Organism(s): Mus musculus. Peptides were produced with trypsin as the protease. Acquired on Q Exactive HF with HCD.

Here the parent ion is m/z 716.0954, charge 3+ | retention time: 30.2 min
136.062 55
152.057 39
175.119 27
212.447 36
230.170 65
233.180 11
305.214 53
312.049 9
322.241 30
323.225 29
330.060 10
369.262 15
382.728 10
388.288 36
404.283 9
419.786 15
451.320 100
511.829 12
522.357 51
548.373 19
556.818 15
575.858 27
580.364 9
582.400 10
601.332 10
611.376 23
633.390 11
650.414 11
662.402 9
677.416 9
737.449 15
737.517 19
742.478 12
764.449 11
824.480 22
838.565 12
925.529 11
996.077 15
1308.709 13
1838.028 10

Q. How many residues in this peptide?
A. It contains 12 residues.

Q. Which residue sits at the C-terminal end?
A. That is lysine (K).

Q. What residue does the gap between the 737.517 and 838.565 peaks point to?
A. Peak-to-peak difference 101.048; matches threonine (T), residue mass 101.048.

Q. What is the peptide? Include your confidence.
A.
- [TMTpro]-K[TMTpro]TPSQATSSQAK[TMTpro]	99%

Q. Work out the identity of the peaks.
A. 305.214 cleaved tag | 369.262 b(1)++ | 419.786 b(2)++ | 451.320 y(1)+ | 511.829 b(4)++ | 522.357 y(2)+ | 575.858 b(5)++ | 611.376 b(6)++ | 633.390 y(3)-NH3+ | 650.414 y(3)+ | 737.449 y(4)+ | 737.517 b(1)+ | 824.480 y(5)+ | 838.565 b(2)+ | 925.529 y(6)+ | 1308.709 y(10)+

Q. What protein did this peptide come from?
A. Membrane-bound acylglycerophosphatidylinositol O-acyltransferase MBOAT7 (Mboat7, Q8CHK3), residues 456 to 467.

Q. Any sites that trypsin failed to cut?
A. 1 skipped, after K1.